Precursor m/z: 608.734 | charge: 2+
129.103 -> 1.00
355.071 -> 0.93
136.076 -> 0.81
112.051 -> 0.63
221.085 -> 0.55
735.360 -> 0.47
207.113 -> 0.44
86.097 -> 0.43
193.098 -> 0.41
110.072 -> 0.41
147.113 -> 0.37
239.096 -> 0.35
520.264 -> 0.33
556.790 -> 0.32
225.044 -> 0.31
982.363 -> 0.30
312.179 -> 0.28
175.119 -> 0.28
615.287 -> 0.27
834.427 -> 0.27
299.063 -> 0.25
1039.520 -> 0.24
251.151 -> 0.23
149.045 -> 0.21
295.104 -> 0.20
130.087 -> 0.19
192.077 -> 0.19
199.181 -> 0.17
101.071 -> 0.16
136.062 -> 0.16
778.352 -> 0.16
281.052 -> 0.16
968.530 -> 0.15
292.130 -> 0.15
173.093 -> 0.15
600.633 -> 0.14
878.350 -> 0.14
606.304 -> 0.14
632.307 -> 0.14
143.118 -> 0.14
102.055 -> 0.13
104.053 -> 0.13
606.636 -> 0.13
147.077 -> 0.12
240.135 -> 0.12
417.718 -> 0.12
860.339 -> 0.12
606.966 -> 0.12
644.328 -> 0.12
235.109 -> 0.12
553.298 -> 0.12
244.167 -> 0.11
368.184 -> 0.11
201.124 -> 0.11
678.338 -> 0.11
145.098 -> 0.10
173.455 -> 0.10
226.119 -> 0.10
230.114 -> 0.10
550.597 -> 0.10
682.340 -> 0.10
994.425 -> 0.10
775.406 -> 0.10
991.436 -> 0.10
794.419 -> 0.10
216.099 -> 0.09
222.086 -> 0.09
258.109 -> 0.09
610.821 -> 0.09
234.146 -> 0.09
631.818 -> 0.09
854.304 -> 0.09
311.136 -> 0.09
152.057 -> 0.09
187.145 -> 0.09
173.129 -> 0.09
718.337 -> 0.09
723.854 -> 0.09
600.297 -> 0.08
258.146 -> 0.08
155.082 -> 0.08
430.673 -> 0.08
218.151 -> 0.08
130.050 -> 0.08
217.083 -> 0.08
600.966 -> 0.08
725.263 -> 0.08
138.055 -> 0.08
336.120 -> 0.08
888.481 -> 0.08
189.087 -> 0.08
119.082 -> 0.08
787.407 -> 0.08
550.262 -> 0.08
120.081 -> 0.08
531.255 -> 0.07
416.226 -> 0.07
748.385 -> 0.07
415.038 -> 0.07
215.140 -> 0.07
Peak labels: 147.11 = y1 +K | 725.26 = y5 | 854.30 = y6 +E | 982.36 = y8 +GA | 235.11 = b2 +AY | 292.13 = b3 +G | 129.10 = y1-H2O | 130.09 = y1-NH3 | 207.11 = a2 | 102.06 = immonium E | 136.08 = immonium Y
First choice: AYGAEEEC[Carbamidomethyl]C[Carbamidomethyl]K
P(correct): 0.90
Next best: nothing close
Chemical formula: C48H73N13O20S2
Calculated monoisotopic mass: 1215.4536 Da
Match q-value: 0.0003
Order not shown by the fragments: A1-Y2, E6-C9

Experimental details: Experimental condition: organism: mouse cecal microbiota; treatment: 100% U-13C glucose labelling; medium: deoxygenated M9 medium with 0.3 g/L sodium thioglycolate; setting: anaerobic incubation. The digest was prepared with trypsin. MS/MS on Orbitrap Fusion Lumos, fragmentation by HCD.